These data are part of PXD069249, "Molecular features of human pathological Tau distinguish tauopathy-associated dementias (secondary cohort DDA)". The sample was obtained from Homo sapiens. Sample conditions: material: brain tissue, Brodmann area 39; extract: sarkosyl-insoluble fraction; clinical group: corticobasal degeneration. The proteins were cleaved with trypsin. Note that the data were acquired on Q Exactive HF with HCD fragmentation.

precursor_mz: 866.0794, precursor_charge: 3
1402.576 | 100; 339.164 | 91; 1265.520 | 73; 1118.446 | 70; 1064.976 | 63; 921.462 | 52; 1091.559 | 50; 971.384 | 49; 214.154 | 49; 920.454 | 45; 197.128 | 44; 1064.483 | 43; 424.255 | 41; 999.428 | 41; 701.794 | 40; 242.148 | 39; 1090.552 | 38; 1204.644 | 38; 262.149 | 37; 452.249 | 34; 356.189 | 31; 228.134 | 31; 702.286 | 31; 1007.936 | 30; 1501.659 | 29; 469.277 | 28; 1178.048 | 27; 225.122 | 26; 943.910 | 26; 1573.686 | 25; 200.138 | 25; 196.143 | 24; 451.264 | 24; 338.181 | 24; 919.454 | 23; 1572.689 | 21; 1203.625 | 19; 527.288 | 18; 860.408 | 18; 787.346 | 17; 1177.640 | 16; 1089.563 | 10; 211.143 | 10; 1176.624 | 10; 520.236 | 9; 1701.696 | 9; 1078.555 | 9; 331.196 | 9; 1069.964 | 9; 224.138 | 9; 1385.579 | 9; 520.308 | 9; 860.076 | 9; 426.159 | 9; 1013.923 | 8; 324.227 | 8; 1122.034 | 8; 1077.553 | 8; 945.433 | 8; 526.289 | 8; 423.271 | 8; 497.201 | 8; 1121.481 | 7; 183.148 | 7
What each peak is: {"262.149": "y2+ +SR", "520.236": "y4+ +EE", "971.384": "y7+ +C(+71.04)NY", "1118.446": "y8+ +F", "1265.520": "y9+ +F", "1402.576": "y10+ +H", "701.794": "y10++", "1501.659": "y11+ +V", "1572.689": "y12+ +A", "943.910": "y15++ +NAE", "1007.936": "y16++ +Q", "1064.483": "y17++ +I", "1178.048": "y19++ +NI", "242.148": "b2+ +QL", "356.189": "b3+ +N", "469.277": "b4+ +I", "1385.579": "y10-NH3+", "999.428": "y16-NH3++", "224.138": "b2-H2O+", "225.122": "b2-NH3+", "338.181": "b3-H2O+", "339.164": "b3-NH3+", "451.264": "b4-H2O+", "452.249": "b4-NH3+", "1077.553": "b10-H2O+", "1078.555": "b10-NH3+", "1176.624": "b11-H2O+", "1177.640": "b11-NH3+", "214.154": "a2+", "860.076": "precursor-H2O+++", "860.408": "precursor-NH3+++", "200.138": "int(LN-CO)", "228.134": "int(LN)", "1064.976": "y17++ isotope", "1573.686": "y12+ isotope"}
Putative peptide: QLNIIQNAEAVHFFC(+71.04)NYEESR
Certainty: confident
Modifications: propionamide on C15 | Calculated mass: 2595.2176 Da | Precursor error: -0.5 ppm | Precursor neutral mass: 2595.216 Da | Residues the ladder does not order: Q1-L2, N7-E9, C15-Y17, S20-R21